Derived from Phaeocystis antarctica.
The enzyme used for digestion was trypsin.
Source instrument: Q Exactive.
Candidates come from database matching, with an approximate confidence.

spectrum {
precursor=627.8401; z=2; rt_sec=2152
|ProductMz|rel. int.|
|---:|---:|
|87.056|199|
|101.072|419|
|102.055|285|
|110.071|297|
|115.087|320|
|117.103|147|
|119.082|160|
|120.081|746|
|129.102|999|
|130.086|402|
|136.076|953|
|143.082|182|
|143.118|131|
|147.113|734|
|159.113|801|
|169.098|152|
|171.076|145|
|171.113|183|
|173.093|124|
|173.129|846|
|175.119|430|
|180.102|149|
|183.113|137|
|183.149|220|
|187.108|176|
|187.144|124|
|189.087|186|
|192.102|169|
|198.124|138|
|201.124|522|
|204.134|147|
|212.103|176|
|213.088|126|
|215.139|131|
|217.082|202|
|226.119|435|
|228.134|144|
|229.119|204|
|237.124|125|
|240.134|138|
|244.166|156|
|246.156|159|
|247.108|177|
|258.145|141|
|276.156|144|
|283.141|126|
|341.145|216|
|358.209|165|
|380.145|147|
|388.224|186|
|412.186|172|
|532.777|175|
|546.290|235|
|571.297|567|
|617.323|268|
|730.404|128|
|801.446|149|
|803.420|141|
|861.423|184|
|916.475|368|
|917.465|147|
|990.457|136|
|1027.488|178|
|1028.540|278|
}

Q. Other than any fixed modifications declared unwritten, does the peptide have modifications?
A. The answer is no.

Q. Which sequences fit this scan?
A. LPQDALAGNVEK
P(correct): 0.99

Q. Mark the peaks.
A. y1 147.113; y2 276.156; y5 546.290; y6 617.323; y7 730.404; y8 801.446; y9 916.475; y11^2 571.297; y1-H2O 129.102; y1-NH3 130.086; y2-H2O 258.145; a2 183.149; int(PQD) 341.145; int(PQDA) 412.186; N immonium 87.056; Q immonium 101.072; E immonium 102.055

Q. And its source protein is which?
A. Uncharacterized protein (PANT1444_LOCUS18706, A0A7S0HZV6), residues 44 to 55; number of other genes with the same peptide: 1.

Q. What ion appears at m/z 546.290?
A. The signal at m/z 546.290 is annotated y5: the last 5 residues (GNVEK), charge 1+.

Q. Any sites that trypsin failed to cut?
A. No site was missed.